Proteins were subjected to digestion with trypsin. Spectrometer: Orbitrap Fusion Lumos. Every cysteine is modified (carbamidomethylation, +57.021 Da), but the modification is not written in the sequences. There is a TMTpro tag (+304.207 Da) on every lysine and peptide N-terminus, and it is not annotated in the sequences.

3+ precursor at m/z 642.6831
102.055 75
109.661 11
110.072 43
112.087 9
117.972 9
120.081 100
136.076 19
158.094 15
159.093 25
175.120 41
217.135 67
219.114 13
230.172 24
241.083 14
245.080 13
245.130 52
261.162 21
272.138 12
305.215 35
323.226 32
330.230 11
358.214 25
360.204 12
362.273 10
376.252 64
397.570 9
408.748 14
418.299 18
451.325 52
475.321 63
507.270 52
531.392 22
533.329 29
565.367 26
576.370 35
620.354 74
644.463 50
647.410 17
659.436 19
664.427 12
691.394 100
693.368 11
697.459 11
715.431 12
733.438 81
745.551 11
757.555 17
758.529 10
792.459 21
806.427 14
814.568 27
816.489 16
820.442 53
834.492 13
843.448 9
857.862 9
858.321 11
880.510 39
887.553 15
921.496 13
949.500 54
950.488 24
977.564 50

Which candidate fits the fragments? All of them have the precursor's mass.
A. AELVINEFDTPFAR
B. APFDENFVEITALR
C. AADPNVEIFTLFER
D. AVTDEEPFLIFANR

Option D: AVTDEEPFLIFANR.

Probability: 99%
Fragment assignments: {"102.055": "imm E", "112.087": "imm R-NH3", "120.081": "imm F", "158.094": "y1-NH3", "175.120": "y1", "217.135": "internal PF-CO", "219.114": "internal FA", "245.080": "internal DE", "245.130": "internal PF", "261.162": "internal FL", "272.138": "y2-NH3", "305.215": "whole tag", "358.214": "internal PFL", "360.204": "y3", "376.252": "b1", "475.321": "b2", "507.270": "y4", "576.370": "b3", "620.354": "y5", "691.394": "b4", "733.438": "y6", "820.442": "b5", "880.510": "y7", "977.564": "y8"}